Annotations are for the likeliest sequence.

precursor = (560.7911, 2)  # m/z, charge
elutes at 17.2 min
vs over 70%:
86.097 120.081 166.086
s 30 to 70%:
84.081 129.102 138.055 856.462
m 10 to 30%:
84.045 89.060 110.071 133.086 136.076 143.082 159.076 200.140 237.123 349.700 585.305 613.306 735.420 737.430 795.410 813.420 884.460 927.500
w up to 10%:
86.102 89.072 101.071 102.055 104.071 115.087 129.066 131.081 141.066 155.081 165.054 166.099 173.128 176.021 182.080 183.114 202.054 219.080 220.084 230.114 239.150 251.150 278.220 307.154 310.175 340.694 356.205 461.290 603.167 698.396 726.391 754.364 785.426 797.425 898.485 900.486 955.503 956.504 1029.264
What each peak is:
- 84.045: immonium E-H2O
- 86.097: immonium L/I
- 101.071: immonium Q
- 102.055: immonium E
- 115.087: AA-CO internal
- 120.081: immonium F
- 131.081: SA-CO internal
- 141.066: SA-H2O internal
- 143.082: AA internal
- 159.076: SA internal
- 166.086: y1
- 230.114: SAA internal
- 237.123: y2
- 307.154: b5²⁺
- 356.205: b3
- 613.306: b5
- 698.396: a6
- 726.391: b6
- 785.426: a7
- 795.410: b7-H2O
- 813.420: b7
- 856.462: a8
- 884.460: b8
- 927.500: a9
- 955.503: b9
- 956.504: b9 M+1
Matches:
* AQRQEISAAF, 99%
Mods: none; Chemical formula: C48H77N15O16; Theoretical neutral mass: 1119.5673 Da; Mass error: +0.3 ppm; Bond coverage: 6 of 9; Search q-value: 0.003; Protein: Annexin A5 (ANXA5, P08758); Species: Homo sapiens; Observed mass: 1119.568 Da; Order not fixed by the main ion series: A1-R3, Q4-E5

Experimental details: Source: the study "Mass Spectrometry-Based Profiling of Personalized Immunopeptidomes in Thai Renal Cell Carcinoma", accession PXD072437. The sample material stems from Homo sapiens. Sample conditions: material: kidney tumour tissue; clinical group: renal cell carcinoma; extract: HLA class I immunopeptides (W6/32 immunoprecipitation); fraction: 2. Peptides analyzed as is, no protease digest. The data come from Q Exactive HF.